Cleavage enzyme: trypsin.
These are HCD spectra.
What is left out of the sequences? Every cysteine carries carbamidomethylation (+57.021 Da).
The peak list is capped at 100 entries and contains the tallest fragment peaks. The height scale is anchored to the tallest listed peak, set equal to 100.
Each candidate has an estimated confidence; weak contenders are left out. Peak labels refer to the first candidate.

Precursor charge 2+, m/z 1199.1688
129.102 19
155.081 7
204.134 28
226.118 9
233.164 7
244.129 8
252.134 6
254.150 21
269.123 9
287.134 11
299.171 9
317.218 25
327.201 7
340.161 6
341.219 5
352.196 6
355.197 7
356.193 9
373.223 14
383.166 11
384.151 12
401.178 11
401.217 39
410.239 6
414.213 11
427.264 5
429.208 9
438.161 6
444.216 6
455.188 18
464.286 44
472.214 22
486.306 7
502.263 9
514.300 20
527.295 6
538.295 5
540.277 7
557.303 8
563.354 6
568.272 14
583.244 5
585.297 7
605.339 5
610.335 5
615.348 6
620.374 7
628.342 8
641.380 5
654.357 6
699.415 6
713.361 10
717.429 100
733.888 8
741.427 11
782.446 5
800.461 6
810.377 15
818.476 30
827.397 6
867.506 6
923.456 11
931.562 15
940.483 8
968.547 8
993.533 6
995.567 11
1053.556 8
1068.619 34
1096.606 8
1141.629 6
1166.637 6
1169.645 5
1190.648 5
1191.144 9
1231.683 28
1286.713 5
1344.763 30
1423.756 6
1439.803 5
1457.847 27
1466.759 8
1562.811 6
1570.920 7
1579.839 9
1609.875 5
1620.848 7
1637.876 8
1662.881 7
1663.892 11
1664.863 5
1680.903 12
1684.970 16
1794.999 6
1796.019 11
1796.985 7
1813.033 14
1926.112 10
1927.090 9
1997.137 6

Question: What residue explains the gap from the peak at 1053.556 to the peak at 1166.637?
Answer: For a gap of 113.081, the match is leucine or isoleucine (L/I), with residue mass 113.084.

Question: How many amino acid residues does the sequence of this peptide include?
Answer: Number of residues: 21.

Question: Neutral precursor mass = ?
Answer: Taking the proton mass 1.00728 off the m/z and then multiplying by 2 gives 2396.323 Da.

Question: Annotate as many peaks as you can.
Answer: 717.429 is y(7), 464.286 is y(4), 401.217 is internal PGVF, 1068.619 is y(10), 1344.763 is y(12), 818.476 is y(8), 204.134 is y(2), 1231.683 is y(11), 1457.847 is y(13), 317.218 is y(3), 472.214 is b(4), 254.150 is internal PGV, 514.300 is internal PGVFI, 129.102 is y(1)-H2O, 455.188 is b(4)-NH3, 1684.970 is y(15), 931.562 is y(9), 810.377 is b(7)-NH3, 568.272 is b(5)-NH3, 1813.033 is y(16), 1680.903 is b(14), 384.151 is b(3)-NH3, 1663.892 is b(14)-NH3, 414.213 is internal LYH, 1796.019 is y(16)-NH3, 383.166 is b(3)-H2O, 923.456 is b(8)-NH3, 287.134 is b(2), 401.178 is b(3), 1926.112 is y(17), 713.361 is b(6), 299.171 is internal NAL, 356.193 is internal LQN, 1579.839 is b(13), 269.123 is b(2)-H2O, 1191.144 is prec-NH3++ isotope, 940.483 is b(8), 1466.759 is b(12), 733.888 is b(12)++, 557.303 is a(5), 1053.556 is b(9), 620.374 is y(6), 355.197 is internal TPGV, 585.297 is b(5), 1662.881 is b(14)-H2O, 1570.920 is y(14), 155.081 is internal PG, 563.354 is y(5), 527.295 is internal ILYH, 800.461 is y(8)-H2O, 444.216 is a(4), 1166.637 is b(10), 1997.137 is y(18), 352.196 is internal HLT, 827.397 is b(7), 1190.648 is prec-NH3++, 427.264 is internal KNAL, 341.219 is internal NII

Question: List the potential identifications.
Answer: [Carbamyl]-DKNALQNIILYHLTPGVFIGK
Conf.: 99%
Runners-up: n/a